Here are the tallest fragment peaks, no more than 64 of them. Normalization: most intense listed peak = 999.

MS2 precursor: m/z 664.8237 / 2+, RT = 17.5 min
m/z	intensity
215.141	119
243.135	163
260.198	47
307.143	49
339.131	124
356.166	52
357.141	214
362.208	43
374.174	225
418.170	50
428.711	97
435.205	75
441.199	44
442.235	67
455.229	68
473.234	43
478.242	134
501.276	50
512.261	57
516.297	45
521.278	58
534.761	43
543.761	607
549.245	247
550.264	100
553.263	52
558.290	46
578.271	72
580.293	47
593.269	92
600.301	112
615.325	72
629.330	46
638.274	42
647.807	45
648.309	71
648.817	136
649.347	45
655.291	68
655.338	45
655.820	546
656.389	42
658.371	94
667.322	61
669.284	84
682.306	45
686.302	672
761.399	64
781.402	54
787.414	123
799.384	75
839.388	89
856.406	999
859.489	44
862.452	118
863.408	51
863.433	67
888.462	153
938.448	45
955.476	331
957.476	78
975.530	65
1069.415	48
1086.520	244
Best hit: EIMVGIHNQC[Carbamidomethyl]K
How sure: 0.99
Modified residues: carbamidomethylation on C10; Calculated monoisotopic mass: 1327.6377 Da; Error: -3.6 ppm; Intensity explained: 63%; Bond coverage: 9 of 10; Measured neutral mass: 1327.633 Da
Explained peaks:
215.141	119	a2
243.135	163	b2
260.198	47	?
307.143	49	y2
339.131	124	?
356.166	52	b3-H2O
357.141	214	?
362.208	43	?
374.174	225	b3
418.170	50	y3-NH3
428.711	97	y7²⁺
435.205	75	y3
441.199	44	?
442.235	67	?
455.229	68	b4-H2O
473.234	43	?
478.242	134	y8²⁺
501.276	50	?
512.261	57	?
516.297	45	?
521.278	58	?
534.761	43	?
543.761	607	y9²⁺
549.245	247	y4
550.264	100	?
553.263	52	?
558.290	46	?
578.271	72	?
580.293	47	?
593.269	92	?
600.301	112	y10²⁺
615.325	72	?
629.330	46	?
638.274	42	?
647.807	45	?
648.309	71	?
648.817	136	?
649.347	45	?
655.291	68	?
655.338	45	?
655.820	546	p-H2O²⁺
656.389	42	?
658.371	94	?
667.322	61	?
669.284	84	y5-NH3
682.306	45	?
686.302	672	y5
761.399	64	?
781.402	54	?
787.414	123	?
799.384	75	y6
839.388	89	y7-NH3
856.406	999	y7
859.489	44	?
862.452	118	?
863.408	51	?
863.433	67	?
888.462	153	?
938.448	45	y8-NH3
955.476	331	y8
957.476	78	?
975.530	65	?
1069.415	48	?
1086.520	244	y9

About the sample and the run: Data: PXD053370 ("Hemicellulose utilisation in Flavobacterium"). Sample source (organism): Flavobacterium sp. F52. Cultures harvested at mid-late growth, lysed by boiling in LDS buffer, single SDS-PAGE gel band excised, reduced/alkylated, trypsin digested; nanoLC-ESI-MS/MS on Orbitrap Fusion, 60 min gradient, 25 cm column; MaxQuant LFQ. Recorded for this sample: strain: DSM2064 (UW101); material: whole cells; medium: minimal A medium with xyloglucan. The enzyme used for digestion was trypsin. The experiment used Orbitrap Fusion as its mass spectrometer.